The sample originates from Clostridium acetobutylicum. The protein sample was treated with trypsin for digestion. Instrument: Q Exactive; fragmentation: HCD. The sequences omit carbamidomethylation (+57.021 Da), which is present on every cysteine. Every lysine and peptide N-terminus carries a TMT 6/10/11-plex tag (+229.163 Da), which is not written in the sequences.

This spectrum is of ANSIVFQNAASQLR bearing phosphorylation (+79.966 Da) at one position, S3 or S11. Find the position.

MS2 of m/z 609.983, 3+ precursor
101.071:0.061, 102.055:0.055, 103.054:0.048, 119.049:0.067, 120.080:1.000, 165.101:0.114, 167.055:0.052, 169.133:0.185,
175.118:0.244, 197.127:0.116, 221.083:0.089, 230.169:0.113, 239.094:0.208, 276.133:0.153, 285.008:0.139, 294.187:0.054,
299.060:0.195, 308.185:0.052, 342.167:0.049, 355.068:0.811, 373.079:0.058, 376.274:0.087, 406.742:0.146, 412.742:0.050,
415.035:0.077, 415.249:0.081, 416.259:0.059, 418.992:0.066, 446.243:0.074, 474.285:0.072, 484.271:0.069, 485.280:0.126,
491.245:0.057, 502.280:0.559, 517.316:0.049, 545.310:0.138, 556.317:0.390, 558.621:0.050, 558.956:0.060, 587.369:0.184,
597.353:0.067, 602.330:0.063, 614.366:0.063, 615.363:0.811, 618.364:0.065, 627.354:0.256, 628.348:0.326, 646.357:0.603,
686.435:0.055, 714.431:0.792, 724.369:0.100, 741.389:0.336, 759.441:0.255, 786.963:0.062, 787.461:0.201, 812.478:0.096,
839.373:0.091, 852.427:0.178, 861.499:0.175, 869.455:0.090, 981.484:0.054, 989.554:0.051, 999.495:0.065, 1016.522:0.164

With the modification at S11, the peptide reads ANSIVFQNAAS(ph)QLR. Agreement with b(3) at 502.280, b(4) at 615.363 and b(5) at 714.431 is found for S11 but not for S3.

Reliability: firm, 99%
Labelled peaks: 175.118: y(1) +R; 416.259: y(3) +QL; 839.373: y(7); 415.249: b(2) +AN; 502.280: b(3) +S; 615.363: b(4) +I; 714.431: b(5) +V; 861.499: b(6) +F; 989.554: b(7) +Q; 485.280: y(4)-H3PO4; 556.317: y(5)-H3PO4; 627.354: y(6)-H3PO4; 741.389: y(7)-H3PO4; 869.455: y(8)-H3PO4; 1016.522: y(9)-H3PO4; 484.271: b(3)-H2O; 597.353: b(4)-H2O; 474.285: a(3); 587.369: a(4); 686.435: a(5); 276.133: int FQ; 101.071: Imm-Q; 120.080: Imm-F; 230.169: cleaved tag